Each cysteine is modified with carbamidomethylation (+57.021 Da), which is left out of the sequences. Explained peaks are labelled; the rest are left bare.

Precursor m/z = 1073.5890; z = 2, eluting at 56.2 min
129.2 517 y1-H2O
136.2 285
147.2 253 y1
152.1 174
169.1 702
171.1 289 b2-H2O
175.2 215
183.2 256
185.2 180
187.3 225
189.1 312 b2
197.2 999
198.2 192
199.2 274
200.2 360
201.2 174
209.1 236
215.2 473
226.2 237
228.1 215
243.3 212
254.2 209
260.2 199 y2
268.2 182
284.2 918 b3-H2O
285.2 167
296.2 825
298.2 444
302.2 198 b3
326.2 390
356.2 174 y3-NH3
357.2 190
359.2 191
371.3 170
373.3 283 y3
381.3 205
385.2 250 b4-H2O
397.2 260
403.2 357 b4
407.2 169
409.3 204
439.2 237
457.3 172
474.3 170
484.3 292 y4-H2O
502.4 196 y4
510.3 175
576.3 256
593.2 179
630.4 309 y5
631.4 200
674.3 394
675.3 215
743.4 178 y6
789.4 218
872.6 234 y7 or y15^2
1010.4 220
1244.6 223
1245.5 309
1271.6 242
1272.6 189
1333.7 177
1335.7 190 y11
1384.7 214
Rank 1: STLTPVVISNM[Oxidation]DEIKELIK (0.99)
Modified residues: oxidation on M11 | Calculated mass: 2145.1603 Da | Mass error: +1.5 ppm | Share of listed intensity explained: 29% | Bond coverage: 10 of 18 | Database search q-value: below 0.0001 | Organism: Escherichia coli | Observed mass: 2145.163 Da | Order not shown by the fragments: S1-T2, P5-I8, S9-E13

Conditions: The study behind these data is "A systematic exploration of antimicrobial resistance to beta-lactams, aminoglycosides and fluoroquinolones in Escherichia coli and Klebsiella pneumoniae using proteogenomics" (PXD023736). The sample analysed here came from Escherichia coli. The sample: material: cell pellet; medium: Mueller-Hinton II broth; time: overnight culture. The digesting enzyme was trypsin. These are HCD spectra acquired on Orbitrap Fusion Lumos. Fragment tolerance: 0.5 m/z.